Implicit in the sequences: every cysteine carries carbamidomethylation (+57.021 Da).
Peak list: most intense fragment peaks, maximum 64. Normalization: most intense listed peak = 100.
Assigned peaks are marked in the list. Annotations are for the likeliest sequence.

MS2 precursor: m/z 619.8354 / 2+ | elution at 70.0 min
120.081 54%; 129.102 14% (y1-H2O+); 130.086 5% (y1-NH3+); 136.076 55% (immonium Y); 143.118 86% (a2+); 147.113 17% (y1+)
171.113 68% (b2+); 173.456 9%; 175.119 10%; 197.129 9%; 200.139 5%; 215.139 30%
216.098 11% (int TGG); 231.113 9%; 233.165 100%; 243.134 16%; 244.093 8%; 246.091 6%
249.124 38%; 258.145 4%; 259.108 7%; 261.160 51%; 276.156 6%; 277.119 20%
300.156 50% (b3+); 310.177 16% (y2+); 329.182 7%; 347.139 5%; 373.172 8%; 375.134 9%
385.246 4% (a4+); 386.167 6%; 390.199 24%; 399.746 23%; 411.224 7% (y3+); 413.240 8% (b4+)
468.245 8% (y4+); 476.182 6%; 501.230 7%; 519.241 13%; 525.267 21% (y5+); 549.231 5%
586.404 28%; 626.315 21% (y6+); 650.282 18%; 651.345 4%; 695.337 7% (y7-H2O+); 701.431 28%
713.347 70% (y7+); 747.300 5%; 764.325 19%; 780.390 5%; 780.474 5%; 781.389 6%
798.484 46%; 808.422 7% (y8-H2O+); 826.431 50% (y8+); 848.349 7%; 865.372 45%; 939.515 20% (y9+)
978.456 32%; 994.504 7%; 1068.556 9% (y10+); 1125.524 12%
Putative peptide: GIEIISTGGTYK, probability 99%
Monoisotopic mass: 1237.6554 Da
Explained intensity: 42%
Backbone bonds with an ion: 10 of 11
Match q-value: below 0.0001
Organism: Fusobacterium nucleatum
Order not fixed by the main ion series: G1-I2
Probable co-eluting peptide: IFITNMENEK (2+, m/z 619.81): b2+ 261.160, y2+ 276.156, y3+ 390.199, y4+ 519.241, y5+ 650.282, y6+ 764.325, y7+ 865.372, y8+ 978.456, y9+ 1125.524

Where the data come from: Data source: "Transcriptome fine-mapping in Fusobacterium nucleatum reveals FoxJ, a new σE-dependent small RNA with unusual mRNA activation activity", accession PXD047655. Species of origin: Fusobacterium nucleatum subsp. nucleatum ATCC 23726. Sample conditions: strain: ATCC 23726; material: cells; genome: NZ_CP028109.1. The enzyme used for digestion was trypsin. Instrument: Orbitrap Fusion; fragmentation: HCD.